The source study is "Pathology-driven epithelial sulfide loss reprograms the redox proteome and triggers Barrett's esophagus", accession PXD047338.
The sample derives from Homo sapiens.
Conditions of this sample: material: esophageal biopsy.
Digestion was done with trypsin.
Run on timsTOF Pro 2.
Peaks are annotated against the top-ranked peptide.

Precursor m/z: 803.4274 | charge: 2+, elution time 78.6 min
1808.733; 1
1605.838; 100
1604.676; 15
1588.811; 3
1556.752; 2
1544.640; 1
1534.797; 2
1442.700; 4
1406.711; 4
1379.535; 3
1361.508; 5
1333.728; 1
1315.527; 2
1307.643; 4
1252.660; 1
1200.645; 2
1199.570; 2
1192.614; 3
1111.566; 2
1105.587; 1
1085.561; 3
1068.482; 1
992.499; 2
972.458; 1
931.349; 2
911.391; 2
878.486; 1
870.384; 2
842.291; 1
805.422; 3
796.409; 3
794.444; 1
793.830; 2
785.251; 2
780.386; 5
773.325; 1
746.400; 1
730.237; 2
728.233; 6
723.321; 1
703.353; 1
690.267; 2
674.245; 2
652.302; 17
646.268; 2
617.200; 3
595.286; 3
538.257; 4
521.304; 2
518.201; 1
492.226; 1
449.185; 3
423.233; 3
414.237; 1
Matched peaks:
521.30 → y4
992.50 → y8
1105.59 → y9
1192.61 → y10
1307.64 → y11
1406.71 → y12
1534.80 → y13
414.24 → b4
972.46 → b9
1199.57 → b11
746.40 → y6-NH3
1442.70 → b13-NH3
1605.84 → prec
Proposed sequence: AKVDSLNDEINFLK
Probability: 90%
PTMs: none | Explained intensity: 51% | Backbone bonds with an ion: 9 of 13 | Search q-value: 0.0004 | Protein: Keratin, type II cytoskeletal 4 (KRT4, P19013) | Protein's organism: Homo sapiens